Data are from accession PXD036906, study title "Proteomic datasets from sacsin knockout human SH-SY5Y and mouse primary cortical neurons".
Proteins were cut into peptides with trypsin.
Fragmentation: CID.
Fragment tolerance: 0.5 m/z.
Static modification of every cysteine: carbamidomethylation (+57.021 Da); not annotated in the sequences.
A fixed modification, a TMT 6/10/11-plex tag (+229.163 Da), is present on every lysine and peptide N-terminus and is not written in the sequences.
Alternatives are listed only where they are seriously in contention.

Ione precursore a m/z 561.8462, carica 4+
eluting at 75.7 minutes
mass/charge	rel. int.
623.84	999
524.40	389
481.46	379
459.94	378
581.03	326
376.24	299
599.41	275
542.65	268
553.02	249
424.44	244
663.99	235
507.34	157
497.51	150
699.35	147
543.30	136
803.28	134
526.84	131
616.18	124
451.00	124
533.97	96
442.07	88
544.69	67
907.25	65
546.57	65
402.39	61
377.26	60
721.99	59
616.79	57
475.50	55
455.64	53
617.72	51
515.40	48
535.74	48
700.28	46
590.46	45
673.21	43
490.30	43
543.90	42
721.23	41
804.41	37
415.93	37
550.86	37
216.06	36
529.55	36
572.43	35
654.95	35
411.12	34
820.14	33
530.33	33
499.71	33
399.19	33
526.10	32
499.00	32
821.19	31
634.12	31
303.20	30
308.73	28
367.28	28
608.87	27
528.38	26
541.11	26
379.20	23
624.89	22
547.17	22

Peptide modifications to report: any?
None to report.

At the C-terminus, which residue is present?
K = lysine.

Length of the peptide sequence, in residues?
Residues: 14.

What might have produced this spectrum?
LFPDTPLALEANKK
Assignment confidence: very strong

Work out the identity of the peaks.
- 524.40: y5(2+)
- 481.46: y9(3+)
- 459.94: y4(2+)
- 581.03: y6(2+)
- 376.24: y1
- 599.41: b9(2+)
- 542.65: b8(2+)
- 424.44: y3(2+)
- 663.99: b10(2+) or y8-H2O(2+)
- 507.34: b7(2+)
- 699.35: b11(2+)
- 803.28: b5
- 616.18: y7(2+)
- 451.00: b6(2+) or y4-H2O(2+)
- 533.97: b8-H2O(2+)
- 377.26: y1 13C
- 490.30: b2
- 804.41: b5 13C

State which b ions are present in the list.
b2, b5, b7, b8, b9 and b11.

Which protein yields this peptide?
Interleukin enhancer-binding factor 3 (Ilf3, Q9Z1X4), residues 588 to 601.

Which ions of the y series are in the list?
y1, y3, y4, y5, y6, y7 and y9.